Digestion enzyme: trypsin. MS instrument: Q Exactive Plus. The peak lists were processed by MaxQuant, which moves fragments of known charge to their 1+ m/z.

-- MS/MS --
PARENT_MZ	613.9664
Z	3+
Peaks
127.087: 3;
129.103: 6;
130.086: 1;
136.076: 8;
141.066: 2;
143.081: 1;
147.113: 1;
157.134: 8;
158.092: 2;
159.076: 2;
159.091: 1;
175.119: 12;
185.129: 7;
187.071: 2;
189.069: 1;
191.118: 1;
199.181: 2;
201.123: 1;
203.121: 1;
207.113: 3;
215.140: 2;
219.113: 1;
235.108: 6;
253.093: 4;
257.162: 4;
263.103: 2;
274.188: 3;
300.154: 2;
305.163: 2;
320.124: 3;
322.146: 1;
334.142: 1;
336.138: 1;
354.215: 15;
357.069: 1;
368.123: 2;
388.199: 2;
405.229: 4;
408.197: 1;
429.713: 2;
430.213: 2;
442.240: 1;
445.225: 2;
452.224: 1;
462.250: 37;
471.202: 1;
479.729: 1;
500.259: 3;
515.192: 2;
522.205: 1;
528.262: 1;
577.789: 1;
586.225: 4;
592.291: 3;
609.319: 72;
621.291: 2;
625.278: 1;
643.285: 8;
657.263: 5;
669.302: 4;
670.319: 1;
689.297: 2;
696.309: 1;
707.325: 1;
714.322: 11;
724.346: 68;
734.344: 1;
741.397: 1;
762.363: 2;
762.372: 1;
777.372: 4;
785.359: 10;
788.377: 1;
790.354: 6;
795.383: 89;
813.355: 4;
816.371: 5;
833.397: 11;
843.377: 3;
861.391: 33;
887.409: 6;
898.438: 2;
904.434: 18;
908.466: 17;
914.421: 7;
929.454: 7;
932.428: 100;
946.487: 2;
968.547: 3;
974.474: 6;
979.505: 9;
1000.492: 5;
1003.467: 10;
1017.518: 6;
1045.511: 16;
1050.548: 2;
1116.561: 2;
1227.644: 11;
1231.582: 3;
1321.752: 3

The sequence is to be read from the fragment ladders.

Taking the precursor at m/z 613.9664 with its charge of 3+, we get a neutral mass of 1838.877 Da.

y series, read from the C-terminus, beginning at water plus a proton (19.018):
y1 175.119: +156.101 = R
y2 274.188: +99.069 = V
y3 405.229: +131.041 = M
y4 462.250: +57.021 = G
y5 609.319: +147.069 = F
y6 724.346: +115.027 = D
y7 795.383: +71.037 = A
y8 908.466: +113.083 = L/I
y9 979.505: +71.039 = A
y10 1050.548: +71.043 = A
Last y ion to whole peptide (MH+): 789.34 = an open gap

b ions read from the N-terminal end; the starting point is a proton (1.007):
b? 528.262: +527.255 = an open gap
b? 643.285: +115.023 = D
b? 790.354: +147.069 = F
b? 861.391: +71.037 = A
b? 932.428: +71.037 = A
b? 1045.511: +113.083 = L/I
b? 1231.582: +186.071 = possibly W, or A + D, or E + G (order not shown)

That gives [527.255 Da]DFAALADFGMVR; these steps do not settle the rest. Read L as L or I.

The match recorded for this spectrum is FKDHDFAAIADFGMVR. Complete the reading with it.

- FKDH: calculated 527.249, observed 527.255
Total: 1838.877 Da calculated, 1838.877 Da from the precursor.

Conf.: very strong
What each peak is:
- internal-AA, 143.081
- internal-AI-CO, 157.134
- y(1)-NH3, 158.092
- internal-AD-CO, 159.076
- y(1), 175.119
- internal-AI, 185.129
- internal-AD, 187.071
- internal-GM, 189.069
- internal-FA-CO, 191.118
- y(3)(2+), 203.121
- internal-FA, 219.113
- internal-DF-CO, 235.108
- internal-DH, 253.093
- y(2)-NH3, 257.162
- internal-DF, 263.103
- y(2), 274.188
- internal-IAD, 300.154
- y(5)(2+), 305.163
- internal-DFG, 320.124
- b(5)(2+), 322.146
- internal-DFA, 334.142
- internal-FGM, 336.138
- internal-DHD, 368.123
- y(3)-NH3, 388.199
- y(3), 405.229
- y(4)-NH3, 445.225
- y(4), 462.250
- internal-HDFA, 471.202
- a(4), 500.259
- internal-DHDF, 515.192
- b(4), 528.262
- y(5)-NH3, 592.291
- y(5), 609.319
- b(5)-H2O, 625.278
- b(5), 643.285
- y(6)-NH3, 707.325
- y(6), 724.346
- a(6), 762.363
- y(7)-H2O, 777.372
- b(6), 790.354
- y(7), 795.383
- b(15)(2+), 833.397
- b(7)-H2O, 843.377
- b(7), 861.391
- a(8), 904.434
- y(8), 908.466
- b(8)-H2O, 914.421
- b(8), 932.428
- y(9), 979.505
- a(9), 1017.518
- b(9), 1045.511
- y(10), 1050.548
- b(11), 1231.582